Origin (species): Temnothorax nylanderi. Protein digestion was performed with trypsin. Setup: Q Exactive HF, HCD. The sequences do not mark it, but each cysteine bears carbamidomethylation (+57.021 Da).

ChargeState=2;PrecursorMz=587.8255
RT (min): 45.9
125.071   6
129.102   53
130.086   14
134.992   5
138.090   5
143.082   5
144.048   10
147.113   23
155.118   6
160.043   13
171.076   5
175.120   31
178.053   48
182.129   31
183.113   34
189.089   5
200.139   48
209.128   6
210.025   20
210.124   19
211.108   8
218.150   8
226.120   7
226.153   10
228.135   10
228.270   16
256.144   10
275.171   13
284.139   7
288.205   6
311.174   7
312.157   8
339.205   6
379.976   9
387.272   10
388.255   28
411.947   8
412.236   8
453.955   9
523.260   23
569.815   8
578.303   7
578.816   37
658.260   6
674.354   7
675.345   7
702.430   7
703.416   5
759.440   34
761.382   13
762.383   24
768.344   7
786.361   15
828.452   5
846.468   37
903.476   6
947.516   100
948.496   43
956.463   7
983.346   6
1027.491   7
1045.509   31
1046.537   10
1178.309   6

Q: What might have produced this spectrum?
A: QVTSGDTVVIR
How sure: confident

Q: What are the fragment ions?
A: {"y1": 175.12, "a2": 200.14, "b2-H2O": 210.12, "b2-NH3": 211.11, "b2": 228.14, "y2": 288.21, "b3-H2O": 311.17, "b3-NH3": 312.16, "y3": 387.27, "prec-H2O++": 578.82, "y7": 759.44, "y8-H2O": 828.45, "y8": 846.47, "y9": 947.52}

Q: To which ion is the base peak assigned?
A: m/z 947.516 = y9; the last 9 residues (TSGDTVVIR), charge 1+.

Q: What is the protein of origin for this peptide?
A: Staphylococcal nuclease domain-containing protein 1 (LOC112459087, A0A6J1QDJ1, Temnothorax curvispinosus), residues 17 to 27.

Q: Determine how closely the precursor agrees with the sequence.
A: By calculation the m/z is 587.8250, which means an error of +0.9 ppm.

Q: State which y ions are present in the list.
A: y1, y2, y3, y7, y8 and y9.